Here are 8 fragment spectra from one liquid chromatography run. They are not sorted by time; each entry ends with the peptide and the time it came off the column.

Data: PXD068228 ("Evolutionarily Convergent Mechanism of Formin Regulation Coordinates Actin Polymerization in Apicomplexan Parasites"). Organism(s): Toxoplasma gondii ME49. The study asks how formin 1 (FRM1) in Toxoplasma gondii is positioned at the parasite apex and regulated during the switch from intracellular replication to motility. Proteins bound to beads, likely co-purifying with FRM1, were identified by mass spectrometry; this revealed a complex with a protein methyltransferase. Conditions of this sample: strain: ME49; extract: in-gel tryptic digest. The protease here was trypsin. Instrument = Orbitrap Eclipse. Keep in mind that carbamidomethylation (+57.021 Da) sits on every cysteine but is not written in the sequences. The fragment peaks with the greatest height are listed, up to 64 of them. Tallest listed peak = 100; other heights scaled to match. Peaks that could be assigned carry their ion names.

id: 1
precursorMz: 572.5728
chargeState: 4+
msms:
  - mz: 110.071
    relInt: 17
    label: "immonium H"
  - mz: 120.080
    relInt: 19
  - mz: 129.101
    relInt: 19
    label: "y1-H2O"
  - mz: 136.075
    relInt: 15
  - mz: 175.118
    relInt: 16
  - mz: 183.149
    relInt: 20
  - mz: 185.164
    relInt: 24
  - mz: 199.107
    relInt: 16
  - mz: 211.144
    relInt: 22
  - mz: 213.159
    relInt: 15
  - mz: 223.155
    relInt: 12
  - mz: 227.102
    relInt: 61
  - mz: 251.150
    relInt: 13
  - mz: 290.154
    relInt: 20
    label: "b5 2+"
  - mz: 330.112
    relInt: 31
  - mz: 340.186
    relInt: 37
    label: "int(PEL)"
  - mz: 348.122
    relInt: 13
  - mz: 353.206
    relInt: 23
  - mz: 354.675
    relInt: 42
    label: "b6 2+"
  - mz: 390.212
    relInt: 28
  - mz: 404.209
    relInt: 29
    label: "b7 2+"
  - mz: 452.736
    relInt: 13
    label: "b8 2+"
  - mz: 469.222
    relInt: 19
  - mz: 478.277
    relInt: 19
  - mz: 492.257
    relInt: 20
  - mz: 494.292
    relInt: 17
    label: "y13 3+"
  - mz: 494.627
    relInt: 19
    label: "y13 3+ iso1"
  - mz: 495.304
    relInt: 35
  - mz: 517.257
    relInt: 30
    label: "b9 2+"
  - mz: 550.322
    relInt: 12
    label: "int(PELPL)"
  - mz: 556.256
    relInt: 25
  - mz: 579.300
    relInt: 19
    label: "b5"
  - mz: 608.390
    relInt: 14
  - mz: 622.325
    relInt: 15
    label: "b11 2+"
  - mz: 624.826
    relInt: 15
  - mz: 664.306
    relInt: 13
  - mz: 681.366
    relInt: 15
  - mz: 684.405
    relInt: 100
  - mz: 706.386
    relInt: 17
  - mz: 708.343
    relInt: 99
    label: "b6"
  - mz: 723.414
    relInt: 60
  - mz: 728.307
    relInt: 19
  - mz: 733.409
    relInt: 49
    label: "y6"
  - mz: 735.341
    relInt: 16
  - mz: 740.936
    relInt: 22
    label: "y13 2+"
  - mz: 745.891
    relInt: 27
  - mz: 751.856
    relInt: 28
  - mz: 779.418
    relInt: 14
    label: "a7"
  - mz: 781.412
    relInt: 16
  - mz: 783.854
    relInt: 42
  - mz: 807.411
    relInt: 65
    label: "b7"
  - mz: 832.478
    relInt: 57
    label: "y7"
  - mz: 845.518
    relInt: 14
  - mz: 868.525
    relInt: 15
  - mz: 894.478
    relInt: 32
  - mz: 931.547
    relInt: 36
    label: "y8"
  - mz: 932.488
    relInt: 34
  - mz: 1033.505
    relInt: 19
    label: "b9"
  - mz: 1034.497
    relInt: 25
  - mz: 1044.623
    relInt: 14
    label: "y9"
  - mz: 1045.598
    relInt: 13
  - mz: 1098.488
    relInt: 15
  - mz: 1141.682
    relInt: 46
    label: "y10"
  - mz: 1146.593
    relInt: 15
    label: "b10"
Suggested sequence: GHRIDEVPELPLVVSEKLEK - very strong, 99%
Another precursor seems to contribute: QRPLLDPSFHGLEAGDSFM[Oxidation]R, charge 4, m/z 573.03; its peaks: y1 175.118, y3 469.222, b4 495.304, y4 556.256, b5 608.390, b6 723.414, y6 728.307, y10 1098.488
Eluted at 73.8 min

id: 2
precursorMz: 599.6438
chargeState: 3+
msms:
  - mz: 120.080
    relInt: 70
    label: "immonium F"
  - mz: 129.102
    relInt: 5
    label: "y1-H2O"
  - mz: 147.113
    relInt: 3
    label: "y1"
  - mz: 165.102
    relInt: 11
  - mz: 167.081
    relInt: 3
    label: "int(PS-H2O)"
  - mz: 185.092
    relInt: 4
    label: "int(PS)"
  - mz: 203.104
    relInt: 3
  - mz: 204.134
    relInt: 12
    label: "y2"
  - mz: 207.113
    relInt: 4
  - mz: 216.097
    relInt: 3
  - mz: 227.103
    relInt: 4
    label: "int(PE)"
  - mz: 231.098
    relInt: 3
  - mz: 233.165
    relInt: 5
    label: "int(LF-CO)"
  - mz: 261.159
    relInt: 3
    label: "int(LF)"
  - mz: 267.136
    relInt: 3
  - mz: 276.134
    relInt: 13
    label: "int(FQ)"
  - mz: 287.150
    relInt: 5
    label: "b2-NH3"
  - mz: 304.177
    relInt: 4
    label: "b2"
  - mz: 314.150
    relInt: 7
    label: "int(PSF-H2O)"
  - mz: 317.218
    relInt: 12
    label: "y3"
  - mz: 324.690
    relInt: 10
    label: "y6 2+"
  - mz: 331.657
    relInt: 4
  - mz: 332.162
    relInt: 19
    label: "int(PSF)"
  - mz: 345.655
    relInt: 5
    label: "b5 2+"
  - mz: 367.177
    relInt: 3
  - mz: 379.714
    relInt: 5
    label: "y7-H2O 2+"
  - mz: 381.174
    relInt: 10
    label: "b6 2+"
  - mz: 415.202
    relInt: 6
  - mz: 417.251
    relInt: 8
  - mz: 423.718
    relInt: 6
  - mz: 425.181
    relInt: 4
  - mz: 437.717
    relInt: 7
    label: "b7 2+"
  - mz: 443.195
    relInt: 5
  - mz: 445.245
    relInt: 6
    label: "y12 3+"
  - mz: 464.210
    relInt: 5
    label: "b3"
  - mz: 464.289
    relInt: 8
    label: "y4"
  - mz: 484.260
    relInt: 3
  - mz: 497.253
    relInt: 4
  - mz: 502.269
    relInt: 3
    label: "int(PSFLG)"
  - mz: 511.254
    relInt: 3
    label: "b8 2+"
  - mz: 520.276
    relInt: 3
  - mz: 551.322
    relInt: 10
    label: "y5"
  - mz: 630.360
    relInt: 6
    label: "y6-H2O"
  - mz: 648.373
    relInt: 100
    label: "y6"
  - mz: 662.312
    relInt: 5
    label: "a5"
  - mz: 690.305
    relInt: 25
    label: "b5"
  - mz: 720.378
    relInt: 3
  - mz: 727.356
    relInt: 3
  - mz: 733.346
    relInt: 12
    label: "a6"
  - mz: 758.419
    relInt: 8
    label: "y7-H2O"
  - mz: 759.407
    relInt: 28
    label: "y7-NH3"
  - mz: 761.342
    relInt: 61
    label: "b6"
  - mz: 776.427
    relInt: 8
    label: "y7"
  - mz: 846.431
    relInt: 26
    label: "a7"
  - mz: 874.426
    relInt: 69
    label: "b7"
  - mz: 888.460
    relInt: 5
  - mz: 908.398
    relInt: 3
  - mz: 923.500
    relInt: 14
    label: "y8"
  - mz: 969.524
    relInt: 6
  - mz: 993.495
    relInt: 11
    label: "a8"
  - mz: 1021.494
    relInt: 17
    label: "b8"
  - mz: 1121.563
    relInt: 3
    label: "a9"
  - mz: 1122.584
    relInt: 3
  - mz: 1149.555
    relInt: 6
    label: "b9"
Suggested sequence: FRCPEALFQPSFLGK - very strong, 99%
Eluted at 82.4 min

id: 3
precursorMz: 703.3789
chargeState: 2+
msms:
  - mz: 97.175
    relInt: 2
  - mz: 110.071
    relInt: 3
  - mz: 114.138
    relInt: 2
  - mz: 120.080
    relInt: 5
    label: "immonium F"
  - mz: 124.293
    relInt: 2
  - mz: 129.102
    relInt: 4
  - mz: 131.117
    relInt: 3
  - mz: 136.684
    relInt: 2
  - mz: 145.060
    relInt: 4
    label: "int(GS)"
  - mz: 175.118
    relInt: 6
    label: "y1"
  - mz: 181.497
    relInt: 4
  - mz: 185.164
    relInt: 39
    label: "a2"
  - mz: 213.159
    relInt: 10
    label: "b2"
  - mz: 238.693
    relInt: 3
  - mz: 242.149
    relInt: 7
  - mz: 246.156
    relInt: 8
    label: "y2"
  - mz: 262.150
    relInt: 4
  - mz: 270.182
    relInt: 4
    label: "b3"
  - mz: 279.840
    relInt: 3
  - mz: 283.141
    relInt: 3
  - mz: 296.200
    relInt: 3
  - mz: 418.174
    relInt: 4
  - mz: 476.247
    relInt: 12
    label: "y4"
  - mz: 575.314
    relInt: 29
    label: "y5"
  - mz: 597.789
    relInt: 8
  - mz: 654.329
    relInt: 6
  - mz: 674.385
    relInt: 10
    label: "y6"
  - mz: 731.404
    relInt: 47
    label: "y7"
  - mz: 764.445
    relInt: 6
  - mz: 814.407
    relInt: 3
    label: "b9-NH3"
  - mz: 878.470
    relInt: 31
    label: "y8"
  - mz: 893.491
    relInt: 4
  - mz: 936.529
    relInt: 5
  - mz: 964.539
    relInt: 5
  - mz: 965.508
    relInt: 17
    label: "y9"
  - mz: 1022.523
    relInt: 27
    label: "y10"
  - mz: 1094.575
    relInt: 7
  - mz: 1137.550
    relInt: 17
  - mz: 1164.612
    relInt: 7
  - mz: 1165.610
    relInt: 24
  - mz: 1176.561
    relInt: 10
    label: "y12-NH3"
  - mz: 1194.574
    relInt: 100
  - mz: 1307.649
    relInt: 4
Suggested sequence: VLGNGSFGVVTEAR - very strong, 99%
Eluted at 68.5 min

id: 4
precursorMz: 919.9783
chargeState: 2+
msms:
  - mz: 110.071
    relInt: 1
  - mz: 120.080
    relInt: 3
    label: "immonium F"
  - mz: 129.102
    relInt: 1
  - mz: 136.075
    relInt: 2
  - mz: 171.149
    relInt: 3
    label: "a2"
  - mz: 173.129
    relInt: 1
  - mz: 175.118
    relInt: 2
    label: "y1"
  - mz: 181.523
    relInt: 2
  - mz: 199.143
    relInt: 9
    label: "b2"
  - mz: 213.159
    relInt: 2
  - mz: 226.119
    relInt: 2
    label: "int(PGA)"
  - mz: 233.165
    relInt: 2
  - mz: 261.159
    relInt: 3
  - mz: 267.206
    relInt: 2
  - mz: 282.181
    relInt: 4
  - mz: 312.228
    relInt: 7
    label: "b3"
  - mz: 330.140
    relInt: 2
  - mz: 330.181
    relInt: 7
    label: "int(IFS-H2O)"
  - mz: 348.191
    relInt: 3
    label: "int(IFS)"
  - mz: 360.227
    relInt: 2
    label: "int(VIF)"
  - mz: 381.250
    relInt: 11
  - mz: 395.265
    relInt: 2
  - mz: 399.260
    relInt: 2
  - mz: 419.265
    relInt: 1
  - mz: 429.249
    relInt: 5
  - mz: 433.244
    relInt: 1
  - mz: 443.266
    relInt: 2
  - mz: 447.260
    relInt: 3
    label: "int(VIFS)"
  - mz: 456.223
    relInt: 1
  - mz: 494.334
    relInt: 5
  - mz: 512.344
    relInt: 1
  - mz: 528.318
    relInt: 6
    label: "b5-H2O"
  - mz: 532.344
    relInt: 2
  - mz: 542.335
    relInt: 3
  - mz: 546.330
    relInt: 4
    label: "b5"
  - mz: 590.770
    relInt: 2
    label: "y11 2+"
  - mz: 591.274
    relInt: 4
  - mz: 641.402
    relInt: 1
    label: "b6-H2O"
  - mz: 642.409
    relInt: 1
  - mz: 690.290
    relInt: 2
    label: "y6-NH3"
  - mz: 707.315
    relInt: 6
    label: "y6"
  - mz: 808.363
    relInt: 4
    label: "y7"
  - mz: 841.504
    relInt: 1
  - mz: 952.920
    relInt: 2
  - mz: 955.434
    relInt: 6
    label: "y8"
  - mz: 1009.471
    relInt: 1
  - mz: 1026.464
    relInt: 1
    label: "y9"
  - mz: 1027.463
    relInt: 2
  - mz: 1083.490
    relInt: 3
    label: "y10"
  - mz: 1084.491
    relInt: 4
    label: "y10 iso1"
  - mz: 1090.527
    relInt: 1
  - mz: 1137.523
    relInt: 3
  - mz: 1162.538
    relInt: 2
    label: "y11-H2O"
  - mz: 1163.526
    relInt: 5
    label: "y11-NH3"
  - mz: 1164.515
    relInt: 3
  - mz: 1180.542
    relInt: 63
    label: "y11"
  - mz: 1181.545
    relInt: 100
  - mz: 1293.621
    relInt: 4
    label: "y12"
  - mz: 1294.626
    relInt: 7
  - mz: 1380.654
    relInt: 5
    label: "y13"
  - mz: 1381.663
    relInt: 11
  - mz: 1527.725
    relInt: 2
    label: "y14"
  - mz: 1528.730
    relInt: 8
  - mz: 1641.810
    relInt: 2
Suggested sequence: VVIFSLPGAFTPTCSSR - very strong, 99%
Eluted at 95.9 min

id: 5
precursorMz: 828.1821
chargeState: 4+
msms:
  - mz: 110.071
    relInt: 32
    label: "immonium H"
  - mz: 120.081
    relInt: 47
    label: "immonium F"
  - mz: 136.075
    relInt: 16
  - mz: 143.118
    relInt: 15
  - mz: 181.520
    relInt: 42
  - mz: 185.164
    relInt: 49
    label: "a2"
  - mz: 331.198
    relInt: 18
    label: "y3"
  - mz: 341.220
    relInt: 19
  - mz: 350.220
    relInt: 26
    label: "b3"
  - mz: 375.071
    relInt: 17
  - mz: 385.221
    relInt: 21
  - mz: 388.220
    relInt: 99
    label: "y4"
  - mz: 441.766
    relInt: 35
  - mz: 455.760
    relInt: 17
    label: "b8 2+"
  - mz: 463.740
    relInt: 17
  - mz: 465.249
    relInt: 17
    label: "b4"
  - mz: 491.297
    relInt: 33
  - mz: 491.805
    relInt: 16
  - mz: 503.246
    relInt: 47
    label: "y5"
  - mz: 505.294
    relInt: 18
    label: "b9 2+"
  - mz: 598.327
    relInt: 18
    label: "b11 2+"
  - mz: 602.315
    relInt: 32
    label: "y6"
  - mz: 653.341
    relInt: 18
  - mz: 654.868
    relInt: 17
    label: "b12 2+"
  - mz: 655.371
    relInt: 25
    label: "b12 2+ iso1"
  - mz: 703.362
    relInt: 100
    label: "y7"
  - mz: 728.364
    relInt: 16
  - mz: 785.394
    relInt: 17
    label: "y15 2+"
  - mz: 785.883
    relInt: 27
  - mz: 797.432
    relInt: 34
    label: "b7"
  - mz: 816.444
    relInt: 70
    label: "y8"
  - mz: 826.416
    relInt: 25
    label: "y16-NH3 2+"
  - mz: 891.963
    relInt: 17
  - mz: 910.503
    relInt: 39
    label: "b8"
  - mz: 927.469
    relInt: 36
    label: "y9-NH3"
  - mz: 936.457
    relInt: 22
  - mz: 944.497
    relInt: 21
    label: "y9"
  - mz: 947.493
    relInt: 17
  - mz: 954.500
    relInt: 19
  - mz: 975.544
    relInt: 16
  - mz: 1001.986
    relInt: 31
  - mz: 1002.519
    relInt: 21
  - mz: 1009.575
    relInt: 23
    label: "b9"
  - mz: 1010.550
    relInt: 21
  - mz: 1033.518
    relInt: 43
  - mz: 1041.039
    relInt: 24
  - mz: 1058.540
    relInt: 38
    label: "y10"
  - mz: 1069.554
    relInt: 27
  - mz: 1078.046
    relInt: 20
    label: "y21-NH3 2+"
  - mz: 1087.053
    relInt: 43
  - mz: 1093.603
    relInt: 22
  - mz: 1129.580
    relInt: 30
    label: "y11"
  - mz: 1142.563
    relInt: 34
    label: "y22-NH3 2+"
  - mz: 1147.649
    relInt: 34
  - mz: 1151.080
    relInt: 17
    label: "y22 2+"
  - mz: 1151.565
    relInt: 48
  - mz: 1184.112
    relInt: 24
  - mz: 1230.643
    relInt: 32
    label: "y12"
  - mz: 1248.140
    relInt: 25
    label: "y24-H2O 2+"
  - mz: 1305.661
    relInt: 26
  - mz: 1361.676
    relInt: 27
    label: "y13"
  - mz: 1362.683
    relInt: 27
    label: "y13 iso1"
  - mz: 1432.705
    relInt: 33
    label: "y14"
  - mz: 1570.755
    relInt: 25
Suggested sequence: IVHDKFGIVEGLMTTVHAMTANQLTVDGPSK - very strong, 99%
Eluted at 103.1 min

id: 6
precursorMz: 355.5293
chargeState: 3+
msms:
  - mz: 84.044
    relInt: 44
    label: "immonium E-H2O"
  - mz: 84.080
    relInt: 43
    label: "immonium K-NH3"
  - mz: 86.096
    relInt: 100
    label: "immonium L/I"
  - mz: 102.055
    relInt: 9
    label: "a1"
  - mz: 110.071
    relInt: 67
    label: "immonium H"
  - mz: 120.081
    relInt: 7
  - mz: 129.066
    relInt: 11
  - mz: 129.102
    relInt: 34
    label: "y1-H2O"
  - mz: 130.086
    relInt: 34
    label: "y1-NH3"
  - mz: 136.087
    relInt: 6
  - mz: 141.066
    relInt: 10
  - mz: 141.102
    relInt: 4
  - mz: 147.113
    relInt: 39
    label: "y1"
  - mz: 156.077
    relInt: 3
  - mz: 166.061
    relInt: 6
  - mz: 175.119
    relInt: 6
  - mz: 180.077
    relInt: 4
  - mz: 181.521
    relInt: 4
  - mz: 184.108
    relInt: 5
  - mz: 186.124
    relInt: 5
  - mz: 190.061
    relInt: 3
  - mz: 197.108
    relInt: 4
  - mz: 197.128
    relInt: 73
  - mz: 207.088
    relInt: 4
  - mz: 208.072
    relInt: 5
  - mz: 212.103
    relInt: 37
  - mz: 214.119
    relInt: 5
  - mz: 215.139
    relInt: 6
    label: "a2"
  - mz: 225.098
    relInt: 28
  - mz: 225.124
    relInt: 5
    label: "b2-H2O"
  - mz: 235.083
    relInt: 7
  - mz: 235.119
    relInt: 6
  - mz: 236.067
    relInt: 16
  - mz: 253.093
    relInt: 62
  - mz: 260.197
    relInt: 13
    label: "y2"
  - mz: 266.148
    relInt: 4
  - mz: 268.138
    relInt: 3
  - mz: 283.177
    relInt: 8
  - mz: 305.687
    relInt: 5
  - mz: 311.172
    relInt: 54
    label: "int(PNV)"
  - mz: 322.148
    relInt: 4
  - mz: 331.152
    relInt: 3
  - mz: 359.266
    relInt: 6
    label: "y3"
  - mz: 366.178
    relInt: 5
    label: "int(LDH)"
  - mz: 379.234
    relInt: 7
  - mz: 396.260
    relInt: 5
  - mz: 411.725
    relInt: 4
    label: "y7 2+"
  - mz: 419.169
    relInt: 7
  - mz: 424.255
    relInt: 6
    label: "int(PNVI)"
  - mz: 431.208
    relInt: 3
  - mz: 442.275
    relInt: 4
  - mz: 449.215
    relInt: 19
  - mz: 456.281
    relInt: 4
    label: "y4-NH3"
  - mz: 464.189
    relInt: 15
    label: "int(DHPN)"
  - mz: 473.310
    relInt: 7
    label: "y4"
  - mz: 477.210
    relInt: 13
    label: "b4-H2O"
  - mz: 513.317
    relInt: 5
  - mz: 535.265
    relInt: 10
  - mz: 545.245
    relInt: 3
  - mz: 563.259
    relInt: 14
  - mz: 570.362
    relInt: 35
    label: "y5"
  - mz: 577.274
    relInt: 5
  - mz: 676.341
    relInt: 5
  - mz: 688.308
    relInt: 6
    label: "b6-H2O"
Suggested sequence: ELDHPNVIK - very strong, 99%
Eluted at 22.1 min

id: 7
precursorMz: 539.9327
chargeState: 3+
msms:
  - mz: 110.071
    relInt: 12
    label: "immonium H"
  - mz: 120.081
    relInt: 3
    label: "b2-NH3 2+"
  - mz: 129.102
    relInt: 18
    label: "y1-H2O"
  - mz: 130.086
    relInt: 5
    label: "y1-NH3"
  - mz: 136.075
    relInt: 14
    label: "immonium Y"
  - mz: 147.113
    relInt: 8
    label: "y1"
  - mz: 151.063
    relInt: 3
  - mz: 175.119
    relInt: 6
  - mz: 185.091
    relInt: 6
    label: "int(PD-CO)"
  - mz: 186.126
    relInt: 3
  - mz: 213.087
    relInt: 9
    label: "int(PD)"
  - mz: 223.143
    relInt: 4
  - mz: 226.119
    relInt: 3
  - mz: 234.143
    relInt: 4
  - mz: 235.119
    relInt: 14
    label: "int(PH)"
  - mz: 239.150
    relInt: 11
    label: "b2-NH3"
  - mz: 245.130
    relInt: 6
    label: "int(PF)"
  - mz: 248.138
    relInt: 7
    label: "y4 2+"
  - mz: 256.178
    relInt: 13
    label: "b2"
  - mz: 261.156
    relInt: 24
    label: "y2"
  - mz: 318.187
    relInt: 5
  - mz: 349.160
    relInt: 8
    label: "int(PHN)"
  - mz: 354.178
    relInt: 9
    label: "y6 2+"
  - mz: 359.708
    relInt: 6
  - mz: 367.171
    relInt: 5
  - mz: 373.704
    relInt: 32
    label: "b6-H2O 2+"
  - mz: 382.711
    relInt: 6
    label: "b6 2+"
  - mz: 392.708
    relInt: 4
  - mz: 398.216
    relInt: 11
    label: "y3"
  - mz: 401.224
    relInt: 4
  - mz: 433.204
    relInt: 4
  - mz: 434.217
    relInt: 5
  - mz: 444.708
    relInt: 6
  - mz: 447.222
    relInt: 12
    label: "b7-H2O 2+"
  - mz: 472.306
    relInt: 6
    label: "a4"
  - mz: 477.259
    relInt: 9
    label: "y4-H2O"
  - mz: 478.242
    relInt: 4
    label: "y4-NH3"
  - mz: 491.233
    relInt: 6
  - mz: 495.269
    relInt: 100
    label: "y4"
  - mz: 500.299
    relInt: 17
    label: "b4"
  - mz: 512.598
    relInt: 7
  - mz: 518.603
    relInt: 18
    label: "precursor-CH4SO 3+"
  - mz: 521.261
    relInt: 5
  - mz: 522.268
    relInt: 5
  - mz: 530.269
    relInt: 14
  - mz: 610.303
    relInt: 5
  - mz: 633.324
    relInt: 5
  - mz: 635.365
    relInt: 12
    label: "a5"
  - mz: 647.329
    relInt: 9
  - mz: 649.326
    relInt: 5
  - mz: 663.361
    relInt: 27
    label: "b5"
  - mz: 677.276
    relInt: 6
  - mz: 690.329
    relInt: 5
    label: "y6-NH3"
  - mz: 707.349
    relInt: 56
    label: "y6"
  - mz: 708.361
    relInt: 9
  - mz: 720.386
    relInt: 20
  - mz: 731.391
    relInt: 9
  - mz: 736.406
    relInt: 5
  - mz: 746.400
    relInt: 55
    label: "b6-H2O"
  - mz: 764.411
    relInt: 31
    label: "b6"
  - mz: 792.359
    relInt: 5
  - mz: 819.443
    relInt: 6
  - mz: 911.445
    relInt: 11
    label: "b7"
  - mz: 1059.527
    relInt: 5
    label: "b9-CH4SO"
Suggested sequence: VRPFYTM[Oxidation]PDPHNK - very strong, 99%
Eluted at 20.6 min

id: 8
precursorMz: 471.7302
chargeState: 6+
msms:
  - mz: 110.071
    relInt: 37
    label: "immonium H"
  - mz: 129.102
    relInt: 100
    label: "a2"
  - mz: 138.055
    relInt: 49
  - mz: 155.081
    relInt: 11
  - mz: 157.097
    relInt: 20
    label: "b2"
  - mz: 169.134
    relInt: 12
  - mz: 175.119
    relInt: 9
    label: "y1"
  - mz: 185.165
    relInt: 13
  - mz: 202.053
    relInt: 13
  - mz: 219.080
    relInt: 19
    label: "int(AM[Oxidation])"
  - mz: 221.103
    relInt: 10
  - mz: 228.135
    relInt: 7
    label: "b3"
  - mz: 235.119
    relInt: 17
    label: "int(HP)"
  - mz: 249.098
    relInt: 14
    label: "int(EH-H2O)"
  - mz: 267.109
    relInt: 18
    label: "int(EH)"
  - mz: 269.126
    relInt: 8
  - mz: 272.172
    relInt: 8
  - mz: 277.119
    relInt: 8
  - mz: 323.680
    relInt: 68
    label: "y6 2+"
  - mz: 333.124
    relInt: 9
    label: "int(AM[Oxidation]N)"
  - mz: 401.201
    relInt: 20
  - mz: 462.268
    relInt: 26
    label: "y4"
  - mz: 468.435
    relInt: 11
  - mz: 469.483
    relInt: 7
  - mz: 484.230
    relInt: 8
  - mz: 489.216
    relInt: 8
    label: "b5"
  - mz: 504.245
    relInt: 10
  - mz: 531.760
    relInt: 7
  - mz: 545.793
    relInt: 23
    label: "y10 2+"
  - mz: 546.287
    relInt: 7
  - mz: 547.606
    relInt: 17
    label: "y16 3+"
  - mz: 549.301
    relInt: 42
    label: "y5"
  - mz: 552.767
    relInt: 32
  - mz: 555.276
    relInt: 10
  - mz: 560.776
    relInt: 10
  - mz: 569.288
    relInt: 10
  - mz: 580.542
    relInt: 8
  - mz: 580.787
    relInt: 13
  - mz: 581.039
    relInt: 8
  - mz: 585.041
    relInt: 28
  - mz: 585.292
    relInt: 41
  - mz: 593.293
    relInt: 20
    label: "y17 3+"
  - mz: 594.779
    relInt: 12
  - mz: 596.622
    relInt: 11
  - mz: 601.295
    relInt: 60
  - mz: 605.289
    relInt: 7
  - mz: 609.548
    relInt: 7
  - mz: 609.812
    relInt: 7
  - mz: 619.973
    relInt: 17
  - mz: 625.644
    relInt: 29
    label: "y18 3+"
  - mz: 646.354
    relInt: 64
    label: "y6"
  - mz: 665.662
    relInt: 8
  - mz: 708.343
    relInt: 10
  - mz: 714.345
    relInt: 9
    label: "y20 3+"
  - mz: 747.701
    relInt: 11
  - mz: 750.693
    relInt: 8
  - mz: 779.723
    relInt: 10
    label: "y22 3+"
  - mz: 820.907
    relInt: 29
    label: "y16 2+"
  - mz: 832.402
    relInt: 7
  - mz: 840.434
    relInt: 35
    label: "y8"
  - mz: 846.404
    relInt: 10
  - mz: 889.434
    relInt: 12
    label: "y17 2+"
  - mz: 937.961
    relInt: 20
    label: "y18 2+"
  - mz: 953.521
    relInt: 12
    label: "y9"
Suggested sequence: GVAM[Oxidation]NPVEHPHGGGNHQHIGHPSTVSR - very strong, 99%
Eluted at 16.1 min